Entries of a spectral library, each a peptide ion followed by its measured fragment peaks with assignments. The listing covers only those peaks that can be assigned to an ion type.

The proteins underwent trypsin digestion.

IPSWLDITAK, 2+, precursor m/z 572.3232
mz 129.103 intens 65 (y1-18)
mz 130.085 intens 14 (y1-17)
mz 147.113 intens 26 (y1)
mz 159.090 intens 37 (W immonium)
mz 183.149 intens 16 (a2)
mz 211.143 intens 17 (b2)
mz 218.150 intens 10 (y2)
mz 319.197 intens 10 (y3)
mz 353.160 intens 10 (int(PSW-18))
mz 371.172 intens 6 (int(PSW))
mz 547.307 intens 19 (y5)
mz 660.394 intens 29 (y6)
mz 846.476 intens 45 (y7)
mz 933.504 intens 80 (y8)
mz 1030.561 intens 100 (y9)
Confidence in the match: very high, 98%